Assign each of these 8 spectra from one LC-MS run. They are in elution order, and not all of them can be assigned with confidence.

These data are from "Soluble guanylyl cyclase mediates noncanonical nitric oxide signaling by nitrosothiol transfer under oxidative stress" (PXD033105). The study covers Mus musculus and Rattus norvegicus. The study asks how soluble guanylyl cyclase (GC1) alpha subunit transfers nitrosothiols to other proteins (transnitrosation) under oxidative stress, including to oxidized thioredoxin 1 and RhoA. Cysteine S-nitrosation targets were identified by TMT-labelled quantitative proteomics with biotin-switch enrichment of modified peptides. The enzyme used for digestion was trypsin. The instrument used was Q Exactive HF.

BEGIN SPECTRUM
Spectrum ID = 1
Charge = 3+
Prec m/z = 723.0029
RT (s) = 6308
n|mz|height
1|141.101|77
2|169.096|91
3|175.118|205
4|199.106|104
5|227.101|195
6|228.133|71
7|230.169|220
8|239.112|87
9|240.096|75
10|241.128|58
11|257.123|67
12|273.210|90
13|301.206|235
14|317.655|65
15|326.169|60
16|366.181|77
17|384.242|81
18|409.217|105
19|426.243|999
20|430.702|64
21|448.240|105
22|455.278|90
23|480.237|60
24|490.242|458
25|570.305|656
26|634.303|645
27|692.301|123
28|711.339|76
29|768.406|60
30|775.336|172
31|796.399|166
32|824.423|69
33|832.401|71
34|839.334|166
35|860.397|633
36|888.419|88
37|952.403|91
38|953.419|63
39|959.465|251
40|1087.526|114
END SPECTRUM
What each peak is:
570.305 b4-CH4SO
634.303 b4
860.397 b6
959.465 b7
301.206 b1
230.169 intact tag
175.118 y1
839.334 y7
796.399 b6-CH4SO
1087.526 b8
448.240 b2
455.278 b3-CH4SO
273.210 a1
384.242 b2-CH4SO
832.401 a6
326.169 internal PEV
Peptide candidates:
#1 (tmt)-AM(ox)ADPEVQQIMSDPAM(diox)R (45%)
#2 (tmt)-AM(ox)ADPEVQQIM(diox)SDPAMR (45%)
#3 other (10%)
Positional isomers that this scan does not fully resolve.

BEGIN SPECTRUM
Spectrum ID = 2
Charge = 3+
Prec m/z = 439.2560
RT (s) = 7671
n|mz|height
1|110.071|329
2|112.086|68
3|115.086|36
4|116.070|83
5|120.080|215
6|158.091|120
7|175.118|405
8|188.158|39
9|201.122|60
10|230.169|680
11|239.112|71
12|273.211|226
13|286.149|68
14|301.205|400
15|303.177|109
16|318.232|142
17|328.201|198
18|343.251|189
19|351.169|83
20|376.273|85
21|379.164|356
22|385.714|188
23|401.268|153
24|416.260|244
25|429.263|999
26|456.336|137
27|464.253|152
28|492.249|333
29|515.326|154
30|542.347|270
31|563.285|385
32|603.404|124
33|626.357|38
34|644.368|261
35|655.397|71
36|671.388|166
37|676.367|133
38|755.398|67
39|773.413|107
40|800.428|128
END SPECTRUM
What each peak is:
429.263 b2
230.169 intact tag
175.118 y1
301.205 b1
542.347 b3
644.368 y5
416.260 y3
273.211 a1
671.388 b4
515.326 y4
401.268 a2
800.428 b5
158.091 y1-NH3
303.177 y2
773.413 y6
286.149 y2-NH3
112.086 immonium R-NH3
755.398 y6-H2O
626.357 y5-H2O
Peptide candidates:
#1 (tmt)-AQIEEVLQR isolated at M+1 (99%)
Molecular formula: C54[13C]4H100N15[15N]O18

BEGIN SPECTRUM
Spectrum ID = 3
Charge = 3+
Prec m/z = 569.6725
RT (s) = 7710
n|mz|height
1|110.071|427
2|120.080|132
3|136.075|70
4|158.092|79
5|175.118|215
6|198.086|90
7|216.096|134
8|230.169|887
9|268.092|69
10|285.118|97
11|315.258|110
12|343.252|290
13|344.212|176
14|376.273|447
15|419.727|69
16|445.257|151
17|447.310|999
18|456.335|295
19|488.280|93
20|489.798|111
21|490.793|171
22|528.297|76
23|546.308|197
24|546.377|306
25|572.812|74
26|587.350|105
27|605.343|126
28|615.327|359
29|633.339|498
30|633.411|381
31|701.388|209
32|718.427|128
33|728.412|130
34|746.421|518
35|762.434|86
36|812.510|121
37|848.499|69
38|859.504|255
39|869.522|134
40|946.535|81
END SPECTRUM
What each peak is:
447.310 y2
230.169 intact tag
746.421 b5
633.339 b4
376.273 y1
633.411 y4
615.327 b4-H2O
546.377 y3
859.504 b6
546.308 b3
344.212 b1
445.257 b2
216.096 internal SQ
728.412 b5-H2O
718.427 a5
605.343 a4
198.086 internal SQ-H2O
946.535 b7
528.297 b3-H2O
848.499 y6
Peptide candidates:
#1 (tmt)-NTTSLLSQSVAK(tmt) (99%)
Molecular formula: C68[13C]8H133N17[15N]2O24 | Peptide ends: one end was not made by the enzyme

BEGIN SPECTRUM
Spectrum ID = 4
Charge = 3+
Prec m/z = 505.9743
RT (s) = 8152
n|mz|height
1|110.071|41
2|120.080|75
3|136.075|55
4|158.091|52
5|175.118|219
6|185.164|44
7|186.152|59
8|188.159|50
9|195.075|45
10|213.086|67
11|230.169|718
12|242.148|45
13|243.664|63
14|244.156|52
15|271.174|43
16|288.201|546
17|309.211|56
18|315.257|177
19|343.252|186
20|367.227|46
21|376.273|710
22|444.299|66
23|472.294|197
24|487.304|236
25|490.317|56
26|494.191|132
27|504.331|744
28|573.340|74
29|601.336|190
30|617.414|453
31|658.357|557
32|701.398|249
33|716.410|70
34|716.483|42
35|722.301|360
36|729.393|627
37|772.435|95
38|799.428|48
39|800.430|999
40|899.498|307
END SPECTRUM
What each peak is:
800.430 b6
504.331 y2
230.169 intact tag
376.273 y1
729.393 b5
658.357 b4
617.414 y3
899.498 b7
701.398 a5
487.304 y2-NH3
472.294 b2
601.336 b3
343.252 b1
315.257 a1
772.435 a6
573.340 a3
444.299 a2
309.211 y3++
244.156 y2-NH3++
242.148 internal LQ
716.483 y4
Peptide candidates:
#1 (tmt)-IQ(deam)EGAAVLQK(tmt) (99%)
Molecular formula: C62[13C]8H120N14[15N]2O20

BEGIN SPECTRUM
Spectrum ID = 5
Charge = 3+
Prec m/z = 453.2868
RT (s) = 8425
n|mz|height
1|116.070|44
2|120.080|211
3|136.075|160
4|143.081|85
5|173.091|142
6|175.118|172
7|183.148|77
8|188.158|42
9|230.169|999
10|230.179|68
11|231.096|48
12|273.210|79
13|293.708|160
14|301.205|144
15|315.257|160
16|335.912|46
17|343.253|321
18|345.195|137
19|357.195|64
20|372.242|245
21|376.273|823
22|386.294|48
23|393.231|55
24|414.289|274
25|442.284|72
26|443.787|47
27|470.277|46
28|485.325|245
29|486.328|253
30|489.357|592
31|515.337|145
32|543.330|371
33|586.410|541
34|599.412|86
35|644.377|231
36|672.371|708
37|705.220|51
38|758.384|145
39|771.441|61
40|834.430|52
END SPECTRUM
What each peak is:
230.169 intact tag
376.273 y1
672.371 b4
489.357 y2
586.410 y3
543.330 b3
343.253 b1
414.289 b2
644.377 a4
293.708 y3++
315.257 a1
515.337 a3
771.441 b5
386.294 a2
Peptide candidates:
#1 (tmt)-LAEEVPLK(tmt) isolated at M+1 (99%)
Molecular formula: C57[13C]8H111N11[15N]2O17

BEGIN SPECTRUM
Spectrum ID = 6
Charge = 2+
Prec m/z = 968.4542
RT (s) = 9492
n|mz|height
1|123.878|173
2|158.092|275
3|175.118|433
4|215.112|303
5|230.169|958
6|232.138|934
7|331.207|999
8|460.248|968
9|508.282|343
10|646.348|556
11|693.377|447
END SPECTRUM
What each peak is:
331.207 y3
460.248 y4
230.169 intact tag
232.138 y2
646.348 y6
693.377 b4
175.118 y1
215.112 y2-NH3
158.092 y1-NH3
Peptide candidates:
#1 (tmt)-FTQSALDC(mmts)M(ox)SVEVGR isolated at M+2 (90%)
Molecular formula: C77[13C]4H133N20[15N]O27S3

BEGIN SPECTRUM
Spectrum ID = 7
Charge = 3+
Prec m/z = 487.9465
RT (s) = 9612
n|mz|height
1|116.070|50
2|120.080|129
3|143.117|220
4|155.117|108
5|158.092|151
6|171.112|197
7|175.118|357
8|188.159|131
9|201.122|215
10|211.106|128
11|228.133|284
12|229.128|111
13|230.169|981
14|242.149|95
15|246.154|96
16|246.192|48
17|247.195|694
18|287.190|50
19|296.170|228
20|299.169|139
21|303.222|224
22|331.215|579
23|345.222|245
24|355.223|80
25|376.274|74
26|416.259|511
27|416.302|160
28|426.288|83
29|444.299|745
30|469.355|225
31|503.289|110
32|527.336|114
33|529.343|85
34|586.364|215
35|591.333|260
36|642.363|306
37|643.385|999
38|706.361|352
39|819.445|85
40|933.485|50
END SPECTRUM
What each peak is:
643.385 y7
230.169 intact tag
444.299 b2
331.215 b1
416.259 y4
175.118 y1
706.361 b4
642.363 b4-CH4SO
228.133 internal LGG
591.333 b3
345.222 y3
303.222 a1
143.117 internal LG-CO
586.364 y6
171.112 internal LG
416.302 a2
158.092 y1-NH3
299.169 internal GGLA
527.336 b3-CH4SO
229.128 y2-NH3
246.154 y2
242.149 internal GLA
529.343 y5
819.445 b5
426.288 b2-H2O
933.485 b7
Peptide candidates:
#1 (tmt)-TLM(ox)N(deam)LGGLAVAR (99%)
Molecular formula: C60[13C]4H113N16[15N]O19S

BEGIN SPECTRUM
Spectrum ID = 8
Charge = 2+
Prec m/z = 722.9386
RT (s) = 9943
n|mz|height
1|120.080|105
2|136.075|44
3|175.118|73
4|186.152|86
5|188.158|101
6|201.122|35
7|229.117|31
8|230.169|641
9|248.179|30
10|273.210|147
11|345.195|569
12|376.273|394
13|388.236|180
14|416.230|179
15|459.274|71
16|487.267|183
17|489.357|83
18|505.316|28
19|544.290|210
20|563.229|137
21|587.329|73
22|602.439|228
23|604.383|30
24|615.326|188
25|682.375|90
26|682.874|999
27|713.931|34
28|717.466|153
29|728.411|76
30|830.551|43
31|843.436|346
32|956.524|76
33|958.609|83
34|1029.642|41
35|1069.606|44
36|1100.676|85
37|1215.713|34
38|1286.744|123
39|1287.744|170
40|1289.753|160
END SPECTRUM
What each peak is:
230.169 intact tag
345.195 b1
376.273 y1
843.436 b7
602.439 y3
544.290 b4
615.326 b5
487.267 b3
388.236 a2
416.230 b2
717.466 y4
1100.676 y9
489.357 y2
958.609 y7
728.411 b6
956.524 b8
587.329 a5
459.274 a3
1069.606 b9
830.551 y5
1029.642 y8
201.122 internal LD-CO
713.931 p-H2O++
229.117 internal LD
Peptide candidates:
#1 (tmt)-N(deam)AAGALDLLK(tmt) (99%)
Molecular formula: C59[13C]8H115N13[15N]2O19